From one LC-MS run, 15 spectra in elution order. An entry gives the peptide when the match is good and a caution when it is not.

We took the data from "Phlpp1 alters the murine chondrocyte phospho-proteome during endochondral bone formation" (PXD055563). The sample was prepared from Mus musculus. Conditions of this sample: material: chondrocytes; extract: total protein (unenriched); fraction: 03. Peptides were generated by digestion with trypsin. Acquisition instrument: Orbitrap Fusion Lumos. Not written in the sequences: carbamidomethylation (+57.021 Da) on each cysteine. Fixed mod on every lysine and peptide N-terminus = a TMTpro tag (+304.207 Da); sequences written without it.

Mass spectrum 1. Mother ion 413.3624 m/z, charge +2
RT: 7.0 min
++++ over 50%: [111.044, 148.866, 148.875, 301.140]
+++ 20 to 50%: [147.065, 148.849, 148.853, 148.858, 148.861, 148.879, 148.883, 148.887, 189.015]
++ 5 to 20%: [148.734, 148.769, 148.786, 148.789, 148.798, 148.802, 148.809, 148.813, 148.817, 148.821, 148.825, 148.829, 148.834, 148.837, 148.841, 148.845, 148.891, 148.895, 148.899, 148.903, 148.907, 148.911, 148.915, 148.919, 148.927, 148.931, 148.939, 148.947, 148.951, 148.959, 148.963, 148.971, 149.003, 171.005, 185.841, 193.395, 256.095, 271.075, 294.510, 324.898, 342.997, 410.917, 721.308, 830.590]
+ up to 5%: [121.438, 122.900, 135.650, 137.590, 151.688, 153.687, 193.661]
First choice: unidentified

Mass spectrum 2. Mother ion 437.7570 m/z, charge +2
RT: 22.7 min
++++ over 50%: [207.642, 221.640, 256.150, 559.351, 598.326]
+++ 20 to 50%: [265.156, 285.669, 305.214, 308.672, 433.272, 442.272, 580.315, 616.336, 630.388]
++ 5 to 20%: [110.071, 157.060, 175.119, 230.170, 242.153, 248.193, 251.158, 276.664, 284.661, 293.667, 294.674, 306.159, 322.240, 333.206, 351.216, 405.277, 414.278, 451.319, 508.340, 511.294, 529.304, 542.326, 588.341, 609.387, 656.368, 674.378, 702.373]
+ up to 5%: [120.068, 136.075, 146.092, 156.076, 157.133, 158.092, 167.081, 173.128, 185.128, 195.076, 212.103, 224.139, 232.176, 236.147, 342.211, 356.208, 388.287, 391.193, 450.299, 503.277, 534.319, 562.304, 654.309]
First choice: none found

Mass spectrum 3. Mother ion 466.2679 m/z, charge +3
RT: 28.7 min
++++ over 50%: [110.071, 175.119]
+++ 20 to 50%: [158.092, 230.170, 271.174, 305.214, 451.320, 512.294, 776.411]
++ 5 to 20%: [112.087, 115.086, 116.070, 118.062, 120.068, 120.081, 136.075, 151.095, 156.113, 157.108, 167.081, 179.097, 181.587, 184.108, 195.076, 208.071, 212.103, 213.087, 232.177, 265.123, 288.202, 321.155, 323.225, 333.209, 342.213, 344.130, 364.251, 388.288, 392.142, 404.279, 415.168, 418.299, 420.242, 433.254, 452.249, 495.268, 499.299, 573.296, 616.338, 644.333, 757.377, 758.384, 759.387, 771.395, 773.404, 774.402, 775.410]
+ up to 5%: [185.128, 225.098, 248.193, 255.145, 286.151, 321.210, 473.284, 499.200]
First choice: no reliable match

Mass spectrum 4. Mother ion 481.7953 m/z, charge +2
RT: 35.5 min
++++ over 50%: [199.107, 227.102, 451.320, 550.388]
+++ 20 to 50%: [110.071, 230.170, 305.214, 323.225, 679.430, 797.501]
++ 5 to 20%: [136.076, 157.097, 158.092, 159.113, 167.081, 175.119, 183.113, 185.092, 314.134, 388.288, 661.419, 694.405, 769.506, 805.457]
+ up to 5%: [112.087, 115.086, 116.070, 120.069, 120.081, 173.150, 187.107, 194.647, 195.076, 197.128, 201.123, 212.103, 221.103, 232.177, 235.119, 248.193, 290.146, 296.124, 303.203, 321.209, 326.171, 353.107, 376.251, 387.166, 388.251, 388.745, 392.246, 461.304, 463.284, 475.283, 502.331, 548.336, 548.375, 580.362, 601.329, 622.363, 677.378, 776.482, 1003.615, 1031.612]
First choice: not identified

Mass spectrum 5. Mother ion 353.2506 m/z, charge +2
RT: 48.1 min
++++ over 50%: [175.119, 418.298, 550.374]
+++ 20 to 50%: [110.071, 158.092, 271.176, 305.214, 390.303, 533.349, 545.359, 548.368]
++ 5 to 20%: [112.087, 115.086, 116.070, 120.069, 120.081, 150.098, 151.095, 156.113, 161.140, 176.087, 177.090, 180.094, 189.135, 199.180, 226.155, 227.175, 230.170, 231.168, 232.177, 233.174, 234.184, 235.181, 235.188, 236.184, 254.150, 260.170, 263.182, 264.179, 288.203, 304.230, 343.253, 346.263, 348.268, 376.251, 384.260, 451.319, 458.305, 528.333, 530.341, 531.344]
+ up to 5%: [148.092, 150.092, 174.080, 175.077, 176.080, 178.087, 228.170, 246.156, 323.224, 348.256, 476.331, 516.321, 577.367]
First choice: unidentified

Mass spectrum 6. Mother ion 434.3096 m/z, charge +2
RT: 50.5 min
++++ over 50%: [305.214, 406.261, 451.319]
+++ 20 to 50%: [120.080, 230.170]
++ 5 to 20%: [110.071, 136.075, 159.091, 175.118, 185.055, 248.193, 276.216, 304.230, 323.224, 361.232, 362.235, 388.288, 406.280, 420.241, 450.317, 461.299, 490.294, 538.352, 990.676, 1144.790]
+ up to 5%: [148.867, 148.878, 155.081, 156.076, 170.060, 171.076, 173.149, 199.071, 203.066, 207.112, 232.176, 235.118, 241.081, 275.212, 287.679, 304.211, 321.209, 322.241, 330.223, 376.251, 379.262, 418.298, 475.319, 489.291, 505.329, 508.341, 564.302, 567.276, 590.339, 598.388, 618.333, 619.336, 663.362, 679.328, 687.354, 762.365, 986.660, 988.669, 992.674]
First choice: unassigned

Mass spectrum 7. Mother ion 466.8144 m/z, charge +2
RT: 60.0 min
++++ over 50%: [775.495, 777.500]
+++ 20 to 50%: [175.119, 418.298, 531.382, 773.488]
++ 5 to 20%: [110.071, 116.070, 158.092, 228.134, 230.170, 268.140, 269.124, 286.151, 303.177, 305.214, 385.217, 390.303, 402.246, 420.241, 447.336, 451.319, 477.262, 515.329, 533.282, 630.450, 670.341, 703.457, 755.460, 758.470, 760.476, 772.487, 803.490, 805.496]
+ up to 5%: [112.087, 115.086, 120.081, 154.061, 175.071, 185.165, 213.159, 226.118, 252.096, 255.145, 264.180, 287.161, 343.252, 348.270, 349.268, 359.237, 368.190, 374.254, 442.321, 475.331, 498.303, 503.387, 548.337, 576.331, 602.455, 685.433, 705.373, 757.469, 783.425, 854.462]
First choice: unidentified

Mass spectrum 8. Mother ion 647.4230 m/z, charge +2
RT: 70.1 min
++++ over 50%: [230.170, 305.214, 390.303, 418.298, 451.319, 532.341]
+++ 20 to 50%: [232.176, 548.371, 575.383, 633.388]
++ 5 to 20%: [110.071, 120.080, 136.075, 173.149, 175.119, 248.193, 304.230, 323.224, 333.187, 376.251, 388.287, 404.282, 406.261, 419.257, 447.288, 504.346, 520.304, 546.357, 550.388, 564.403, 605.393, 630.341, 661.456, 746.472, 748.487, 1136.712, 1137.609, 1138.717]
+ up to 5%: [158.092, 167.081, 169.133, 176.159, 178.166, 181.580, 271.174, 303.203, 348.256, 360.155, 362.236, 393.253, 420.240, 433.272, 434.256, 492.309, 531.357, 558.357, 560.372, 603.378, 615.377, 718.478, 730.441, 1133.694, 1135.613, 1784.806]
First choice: ALGSPLK [0.50]
Fragment annotation:
- 451.32: y1
- 564.40: y2
- 661.46: y3
- 748.49: y4
- 376.25: b1
- 546.36: b3
- 633.39: b4
- 730.44: b5
- 615.38: b4-H2O
- 348.26: a1
- 605.39: a4
- 305.21: intact tag

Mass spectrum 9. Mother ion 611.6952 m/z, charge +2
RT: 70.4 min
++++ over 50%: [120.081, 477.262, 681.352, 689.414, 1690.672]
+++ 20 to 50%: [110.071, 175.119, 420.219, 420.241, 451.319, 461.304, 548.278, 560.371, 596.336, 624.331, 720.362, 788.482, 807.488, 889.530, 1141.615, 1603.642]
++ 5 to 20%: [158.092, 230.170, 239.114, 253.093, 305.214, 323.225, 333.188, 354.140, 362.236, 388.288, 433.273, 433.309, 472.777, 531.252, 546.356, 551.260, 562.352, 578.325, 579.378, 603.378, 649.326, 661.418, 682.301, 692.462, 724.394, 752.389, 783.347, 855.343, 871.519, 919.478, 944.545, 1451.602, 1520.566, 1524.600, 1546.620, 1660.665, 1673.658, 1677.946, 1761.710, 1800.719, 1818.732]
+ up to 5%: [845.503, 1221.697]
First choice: no reliable match
Several fragments fit a peptide of similar m/z: GVVEVTHDLQK (3+), giving y1 451.32, b2 461.30, b3 560.37, y2 579.38, b4 689.41, y3 692.46, b5 788.48, y4 807.49, b6 889.53, y5 944.55, b8 1141.62

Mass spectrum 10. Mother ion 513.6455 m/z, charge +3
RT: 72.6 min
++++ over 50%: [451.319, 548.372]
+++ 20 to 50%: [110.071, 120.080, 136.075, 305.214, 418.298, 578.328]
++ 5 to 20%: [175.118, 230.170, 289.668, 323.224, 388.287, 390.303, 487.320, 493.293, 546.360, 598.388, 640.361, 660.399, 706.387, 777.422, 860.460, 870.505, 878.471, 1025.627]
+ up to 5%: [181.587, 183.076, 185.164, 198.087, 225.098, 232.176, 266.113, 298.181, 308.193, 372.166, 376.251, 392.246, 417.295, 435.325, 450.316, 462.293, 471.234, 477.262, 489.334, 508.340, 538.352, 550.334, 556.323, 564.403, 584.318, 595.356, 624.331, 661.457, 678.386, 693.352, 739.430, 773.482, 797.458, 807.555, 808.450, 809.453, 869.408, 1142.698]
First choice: no peptide assigned

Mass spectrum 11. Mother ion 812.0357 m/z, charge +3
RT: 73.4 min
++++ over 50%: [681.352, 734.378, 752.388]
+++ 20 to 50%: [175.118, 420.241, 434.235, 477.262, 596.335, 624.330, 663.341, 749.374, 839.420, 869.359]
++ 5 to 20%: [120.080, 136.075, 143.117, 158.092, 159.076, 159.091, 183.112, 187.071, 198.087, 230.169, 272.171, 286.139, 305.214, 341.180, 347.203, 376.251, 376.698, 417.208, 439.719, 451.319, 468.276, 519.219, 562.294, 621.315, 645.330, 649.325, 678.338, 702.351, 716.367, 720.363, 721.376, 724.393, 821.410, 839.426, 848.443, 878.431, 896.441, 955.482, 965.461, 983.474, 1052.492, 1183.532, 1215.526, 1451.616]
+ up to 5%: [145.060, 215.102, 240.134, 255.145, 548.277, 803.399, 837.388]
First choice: no peptide assigned

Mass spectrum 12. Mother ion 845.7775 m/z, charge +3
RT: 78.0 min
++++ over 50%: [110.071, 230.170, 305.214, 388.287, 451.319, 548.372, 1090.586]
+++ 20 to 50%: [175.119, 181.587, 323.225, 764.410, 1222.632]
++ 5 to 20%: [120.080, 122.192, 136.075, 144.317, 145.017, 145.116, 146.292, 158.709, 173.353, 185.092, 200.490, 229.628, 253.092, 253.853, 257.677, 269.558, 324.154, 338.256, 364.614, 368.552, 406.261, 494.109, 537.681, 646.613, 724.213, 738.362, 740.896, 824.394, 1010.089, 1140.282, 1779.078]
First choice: unknown

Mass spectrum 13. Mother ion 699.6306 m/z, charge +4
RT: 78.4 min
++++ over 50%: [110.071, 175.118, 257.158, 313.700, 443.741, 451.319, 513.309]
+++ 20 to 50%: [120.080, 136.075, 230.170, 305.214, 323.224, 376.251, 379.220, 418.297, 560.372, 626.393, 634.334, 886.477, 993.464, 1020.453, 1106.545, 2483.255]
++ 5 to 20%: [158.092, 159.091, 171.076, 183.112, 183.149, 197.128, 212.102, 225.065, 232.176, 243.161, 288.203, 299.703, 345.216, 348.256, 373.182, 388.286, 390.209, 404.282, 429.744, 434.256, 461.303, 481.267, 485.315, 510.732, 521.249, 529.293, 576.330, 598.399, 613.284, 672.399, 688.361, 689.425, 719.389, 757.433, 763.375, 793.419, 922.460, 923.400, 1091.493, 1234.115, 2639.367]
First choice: IRDPNQGGKDITEEIMSGAR [0.90]
Calculated mass: 2794.4893 Da | Error: +1.4 ppm
Fragment annotation:
- 175.12: y1
- 390.21: y4
- 521.25: y5
- 634.33: y6
- 763.38: y7
- 993.46: y9
- 1106.55: y10
- 418.30: b1
- 689.43: b3
- 345.22: b3(2+)
- 158.09: y1-NH3
- 373.18: y4-NH3
- 672.40: b3-NH3
- 305.21: intact tag

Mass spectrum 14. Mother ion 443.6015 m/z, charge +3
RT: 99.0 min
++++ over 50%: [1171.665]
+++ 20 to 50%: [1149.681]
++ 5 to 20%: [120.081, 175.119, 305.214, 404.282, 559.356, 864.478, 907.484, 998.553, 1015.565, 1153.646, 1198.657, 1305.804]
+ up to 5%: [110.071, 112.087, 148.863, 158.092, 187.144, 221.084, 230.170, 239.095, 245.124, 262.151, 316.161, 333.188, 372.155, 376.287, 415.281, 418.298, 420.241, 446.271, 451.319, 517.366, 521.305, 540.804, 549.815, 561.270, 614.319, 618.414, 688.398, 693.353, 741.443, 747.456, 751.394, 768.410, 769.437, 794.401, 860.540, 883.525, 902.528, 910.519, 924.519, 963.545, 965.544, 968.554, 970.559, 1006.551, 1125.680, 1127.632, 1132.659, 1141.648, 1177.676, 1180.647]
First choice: unidentified

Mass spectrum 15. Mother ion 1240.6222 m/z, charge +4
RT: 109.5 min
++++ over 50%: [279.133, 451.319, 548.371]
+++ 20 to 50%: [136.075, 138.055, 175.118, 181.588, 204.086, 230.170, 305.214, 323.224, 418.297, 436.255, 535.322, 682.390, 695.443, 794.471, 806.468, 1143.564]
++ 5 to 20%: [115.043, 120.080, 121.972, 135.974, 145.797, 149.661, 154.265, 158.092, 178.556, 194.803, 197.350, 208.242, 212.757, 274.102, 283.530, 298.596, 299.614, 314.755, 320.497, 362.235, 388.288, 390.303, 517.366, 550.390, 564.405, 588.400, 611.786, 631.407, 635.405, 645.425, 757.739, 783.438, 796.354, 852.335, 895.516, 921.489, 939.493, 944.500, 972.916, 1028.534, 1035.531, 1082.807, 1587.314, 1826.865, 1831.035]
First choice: unknown